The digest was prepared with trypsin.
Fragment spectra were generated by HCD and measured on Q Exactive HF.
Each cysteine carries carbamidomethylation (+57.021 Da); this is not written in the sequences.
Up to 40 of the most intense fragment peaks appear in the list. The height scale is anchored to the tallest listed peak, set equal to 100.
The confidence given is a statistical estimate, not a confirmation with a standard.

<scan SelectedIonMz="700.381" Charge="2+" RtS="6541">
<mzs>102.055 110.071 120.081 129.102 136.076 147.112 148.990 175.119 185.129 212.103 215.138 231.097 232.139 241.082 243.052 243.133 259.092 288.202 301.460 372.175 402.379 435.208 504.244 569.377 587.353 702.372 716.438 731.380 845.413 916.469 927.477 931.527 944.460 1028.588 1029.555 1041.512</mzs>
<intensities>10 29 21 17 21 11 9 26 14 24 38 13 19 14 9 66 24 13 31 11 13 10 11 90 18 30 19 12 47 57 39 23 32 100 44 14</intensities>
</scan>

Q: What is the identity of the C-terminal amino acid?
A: That is arginine (R).

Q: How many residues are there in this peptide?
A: Residues: 12.

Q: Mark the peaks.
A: y1 = 175.119; y2 = 288.202; y5 = 569.377; y6 = 716.438; y8 = 931.527; y9 = 1028.588; b2 = 243.133; b3 = 372.175; a2 = 215.138; internal AI = 185.129; internal PN = 212.103; internal EE-CO = 231.097; internal EE-H2O = 241.082; internal EE = 259.092; Imm-E = 102.055; Imm-F = 120.081

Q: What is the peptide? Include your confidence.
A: IEEPNTFPAILR (99%)

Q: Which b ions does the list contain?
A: b2 and b3.

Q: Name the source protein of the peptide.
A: N-acetylglucosamine-6-sulfatase (GNS, A0A0B8RSW0), residues 126 to 137.

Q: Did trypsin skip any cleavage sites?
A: Missed sites: 0.

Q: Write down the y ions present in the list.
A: y1, y2, y5, y6, y8 and y9.